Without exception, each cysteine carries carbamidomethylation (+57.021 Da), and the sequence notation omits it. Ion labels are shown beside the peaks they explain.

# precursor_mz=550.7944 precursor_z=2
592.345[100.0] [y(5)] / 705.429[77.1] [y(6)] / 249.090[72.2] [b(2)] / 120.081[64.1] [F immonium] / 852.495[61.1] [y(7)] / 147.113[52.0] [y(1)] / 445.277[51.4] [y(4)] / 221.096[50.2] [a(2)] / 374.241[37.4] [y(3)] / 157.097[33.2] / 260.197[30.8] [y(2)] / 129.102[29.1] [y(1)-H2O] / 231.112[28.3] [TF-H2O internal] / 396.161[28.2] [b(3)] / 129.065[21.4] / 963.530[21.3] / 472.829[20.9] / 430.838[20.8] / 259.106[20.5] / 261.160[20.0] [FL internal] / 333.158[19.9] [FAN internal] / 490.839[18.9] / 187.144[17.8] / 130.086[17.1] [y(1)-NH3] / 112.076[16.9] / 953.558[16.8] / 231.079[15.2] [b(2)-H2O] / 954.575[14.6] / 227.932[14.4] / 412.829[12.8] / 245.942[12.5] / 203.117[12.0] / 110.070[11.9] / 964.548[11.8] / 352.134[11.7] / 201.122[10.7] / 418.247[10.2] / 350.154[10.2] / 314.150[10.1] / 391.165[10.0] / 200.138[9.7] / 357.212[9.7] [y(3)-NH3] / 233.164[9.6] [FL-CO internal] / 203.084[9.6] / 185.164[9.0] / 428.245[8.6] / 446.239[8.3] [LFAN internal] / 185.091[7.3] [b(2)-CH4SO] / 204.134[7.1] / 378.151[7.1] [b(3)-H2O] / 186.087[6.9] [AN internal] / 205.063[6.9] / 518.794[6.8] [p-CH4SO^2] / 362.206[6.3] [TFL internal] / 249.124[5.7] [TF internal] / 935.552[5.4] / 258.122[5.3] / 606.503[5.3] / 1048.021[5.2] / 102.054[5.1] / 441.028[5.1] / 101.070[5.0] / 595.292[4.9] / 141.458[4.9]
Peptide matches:
#1 M(ox)TFLFANLK | 0.99
PTMs: oxidation on M1
Elemental formula: C52H81N11O13S
Theoretical neutral mass: 1099.5736 Da
Mass error: +0.6 ppm
Precursor neutral mass: 1099.574 Da

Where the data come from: Organism of origin: Homo sapiens. The enzyme used for digestion was trypsin. Fragmentation method: HCD.